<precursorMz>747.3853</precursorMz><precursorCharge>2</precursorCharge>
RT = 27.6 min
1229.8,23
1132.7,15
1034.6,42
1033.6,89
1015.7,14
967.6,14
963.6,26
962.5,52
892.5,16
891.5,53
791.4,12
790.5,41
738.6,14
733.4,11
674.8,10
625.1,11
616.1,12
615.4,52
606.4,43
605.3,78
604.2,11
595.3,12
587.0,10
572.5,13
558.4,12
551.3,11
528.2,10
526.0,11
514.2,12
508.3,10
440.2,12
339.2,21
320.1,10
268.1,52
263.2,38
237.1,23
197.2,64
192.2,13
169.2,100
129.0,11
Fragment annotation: 263.2 is y2 +PF; 320.1 is y3 +G; 508.3 is y5 +TS; 605.3 is y6 +P; 733.4 is y7 +K; 790.5 is y8 +G; 891.5 is y9 +T; 962.5 is y10 +A; 1033.6 is y11 +A; 1132.7 is y12 +V; 1229.8 is y13 +P; 615.4 is y13^2+; 514.2 is b5-H2O; 237.1 is a2; 738.6 is precursor-H2O^2+; 791.4 is y8 iso1; 892.5 is y9 iso1; 963.6 is y10 iso1; 1034.6 is y11 iso1
Putative IDs: {"YTPVAATGKPTSGPF": "99%"}
Modifications: none
Precursor mass error: -0.1 ppm
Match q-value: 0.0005
Protein match: SpoIID/LytB domain protein (Ccel_0527, B8I6L7)
Residues: 94-108
Precursor neutral mass: 1492.756 Da
Peptide ends: one end was not made by the enzyme

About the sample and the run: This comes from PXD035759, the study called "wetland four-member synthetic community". The sample: organism: Ruminiclostridium cellulolyticum + Desulfovibrio vulgaris + Methanospirillum hungatei + Methanosaeta concilii; strain: H10 + Hildenborough + JF-1 + GP6; material: cells (quad-culture cell pellet); medium: modified VM medium with 10 g/L cellulose. Proteins were cut into peptides with trypsin. MS/MS on LTQ Orbitrap Elite, fragmentation by HCD. Fragment masses are of low resolution, good to about 0.5 m/z.